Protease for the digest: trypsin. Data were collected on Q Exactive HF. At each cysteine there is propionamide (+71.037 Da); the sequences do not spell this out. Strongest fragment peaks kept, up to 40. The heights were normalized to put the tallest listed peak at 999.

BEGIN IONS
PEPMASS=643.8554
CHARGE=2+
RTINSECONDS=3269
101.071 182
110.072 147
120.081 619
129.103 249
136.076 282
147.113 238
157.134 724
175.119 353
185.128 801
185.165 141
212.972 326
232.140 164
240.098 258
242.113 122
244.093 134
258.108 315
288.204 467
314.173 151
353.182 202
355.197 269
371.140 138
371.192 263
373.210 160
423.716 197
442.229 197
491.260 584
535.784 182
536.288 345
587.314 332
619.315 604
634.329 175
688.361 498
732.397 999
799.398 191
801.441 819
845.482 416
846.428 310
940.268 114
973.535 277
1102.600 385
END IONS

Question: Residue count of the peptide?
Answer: Residue count: 12.

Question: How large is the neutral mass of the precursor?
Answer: The value is 1285.696 Da, the product of (m/z − 1.00728) and 2.

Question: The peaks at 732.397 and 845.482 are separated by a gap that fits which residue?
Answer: The spacing of 113.085 matches leucine or isoleucine (L/I), whose residue mass is 113.084.

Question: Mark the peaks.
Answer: 175.119 y1, 232.140 y2, 491.260 y5, 619.315 y6, 732.397 y7, 845.482 y8, 973.535 y9, 185.128 b2, 314.173 b3, 442.229 b4, 157.134 a2, 240.098 internal EQ-18, 258.108 internal EQ, 353.182 internal LEQ-18, 371.192 internal LEQ, 101.071 imm Q

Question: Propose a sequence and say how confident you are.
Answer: ALEQILQSTAGR (firm, 99%)

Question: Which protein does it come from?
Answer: Maleylacetoacetate isomerase (GSTZ1, A0AAA9TXU3), residues 260 to 271.

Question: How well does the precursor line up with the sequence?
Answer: The computed m/z is 643.8568; the error is therefore -2.1 ppm.